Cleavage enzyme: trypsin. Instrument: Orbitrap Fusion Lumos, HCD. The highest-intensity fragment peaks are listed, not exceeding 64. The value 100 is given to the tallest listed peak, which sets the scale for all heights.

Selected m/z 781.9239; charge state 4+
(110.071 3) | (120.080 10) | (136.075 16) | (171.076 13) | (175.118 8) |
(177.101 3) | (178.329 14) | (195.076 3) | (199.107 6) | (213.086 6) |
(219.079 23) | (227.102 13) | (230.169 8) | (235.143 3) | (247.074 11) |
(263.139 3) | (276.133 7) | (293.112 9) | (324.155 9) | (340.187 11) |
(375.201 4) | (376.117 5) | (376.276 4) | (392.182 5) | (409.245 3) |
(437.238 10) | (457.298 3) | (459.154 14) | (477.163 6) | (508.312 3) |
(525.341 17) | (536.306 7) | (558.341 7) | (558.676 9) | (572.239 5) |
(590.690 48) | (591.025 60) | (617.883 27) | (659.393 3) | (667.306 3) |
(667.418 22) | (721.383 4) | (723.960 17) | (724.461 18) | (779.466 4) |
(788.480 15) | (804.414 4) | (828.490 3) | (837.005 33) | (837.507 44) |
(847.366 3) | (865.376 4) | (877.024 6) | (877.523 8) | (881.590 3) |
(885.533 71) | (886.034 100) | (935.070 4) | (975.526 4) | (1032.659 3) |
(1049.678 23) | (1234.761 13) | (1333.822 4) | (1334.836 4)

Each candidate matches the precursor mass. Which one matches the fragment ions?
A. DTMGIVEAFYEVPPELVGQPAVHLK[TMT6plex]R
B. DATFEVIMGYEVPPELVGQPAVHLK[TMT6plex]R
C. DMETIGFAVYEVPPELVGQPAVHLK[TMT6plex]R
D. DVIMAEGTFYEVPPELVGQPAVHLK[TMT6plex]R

Option C. Matched b and y ions: 15 for A, 15 for B, 19 for C and 15 for D.

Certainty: secure, 99%
Peak labels: {"y1+": 175.118, "y5+": 881.590, "y7+": 1049.678, "y7++": 525.341, "y9+": 1234.761, "y9++": 617.883, "y10+": 1333.822, "y10++": 667.418, "y11++": 723.960, "y12++": 788.480, "y13++": 837.005, "y13+++": 558.341, "y14++": 885.533, "y14+++": 590.690, "y15++": 935.070, "b2+": 247.074, "b3+": 376.117, "b4+": 477.163, "b8+": 865.376, "y7-NH3+": 1032.659, "y13-NH3++": 828.490, "y14-NH3++": 877.024, "b4-H2O+": 459.154, "b5-H2O+": 572.239, "b8-H2O+": 847.366, "a2+": 219.079, "internal PE-CO": 199.107, "internal PE": 227.102, "internal VY-CO": 235.143, "internal VY": 263.139, "internal GFA": 276.133, "internal YE": 293.112, "internal PPE": 324.155, "internal PEL": 340.187, "internal GFAV": 375.201, "internal VYE": 392.182, "internal PPEL": 437.238, "internal PPELV": 536.306, "immonium H": 110.071, "immonium F": 120.080, "immonium Y": 136.075, "whole tag": 230.169, "y13+++ iso1": 558.676, "y14+++ iso1": 591.025, "y11++ iso1": 724.461, "y13++ iso1": 837.507, "y14-NH3++ iso1": 877.523, "y14++ iso1": 886.034, "y10+ iso1": 1334.836}